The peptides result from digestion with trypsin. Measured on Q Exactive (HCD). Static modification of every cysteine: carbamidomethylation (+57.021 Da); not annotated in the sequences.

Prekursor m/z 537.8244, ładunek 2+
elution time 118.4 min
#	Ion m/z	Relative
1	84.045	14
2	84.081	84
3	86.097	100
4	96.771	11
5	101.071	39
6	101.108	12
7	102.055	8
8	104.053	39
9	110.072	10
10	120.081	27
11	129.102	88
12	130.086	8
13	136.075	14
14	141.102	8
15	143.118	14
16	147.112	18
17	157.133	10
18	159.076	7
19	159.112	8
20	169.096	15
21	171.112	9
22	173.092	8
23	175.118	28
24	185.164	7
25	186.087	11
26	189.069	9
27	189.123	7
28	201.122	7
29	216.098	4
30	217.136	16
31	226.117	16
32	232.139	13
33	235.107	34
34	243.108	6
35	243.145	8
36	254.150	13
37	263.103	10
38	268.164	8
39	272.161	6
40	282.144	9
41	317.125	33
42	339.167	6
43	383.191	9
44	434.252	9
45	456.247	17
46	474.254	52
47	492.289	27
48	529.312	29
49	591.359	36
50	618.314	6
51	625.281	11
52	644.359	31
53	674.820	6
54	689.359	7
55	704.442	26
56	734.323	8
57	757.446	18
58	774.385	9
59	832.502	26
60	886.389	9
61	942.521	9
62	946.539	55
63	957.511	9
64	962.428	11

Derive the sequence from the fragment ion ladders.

With a charge of 2+, the precursor at m/z 537.8244 amounts to 1073.634 Da as a neutral molecule.

From the C-terminus, the y series, with water plus one proton (19.018) as its origin:
y1 175.118: +156.100 = R
y2 232.139: +57.021 = G
y4 492.289: +260.150 = possibly F + L/I
y5 591.359: +99.070 = V
y6 704.442: +113.083 = L/I
y7 832.502: +128.060 = Q
y8 946.539: +114.037 = N
Delta (MH+ - last y): 128.10 = K

Together the steps give KNQLV<gap 260.150>GR, with each open stretch written as its mass. Read L as L or I.

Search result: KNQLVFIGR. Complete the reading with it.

260.150: FI, 260.152 by calculation
Its calculated mass is 1073.635 Da, and the precursor gives 1073.634.

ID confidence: 99%
Marked peaks: [(84.05, "immonium Q-NH3"), (84.08, "immonium K-NH3"), (86.10, "immonium L/I"), (101.07, "immonium Q"), (101.11, "a1"), (120.08, "immonium F"), (175.12, "y1"), (226.12, "b2-NH3"), (232.14, "y2"), (243.15, "b2"), (492.29, "y4"), (529.31, "prec-NH3++"), (591.36, "y5"), (704.44, "y6"), (832.50, "y7"), (946.54, "y8")]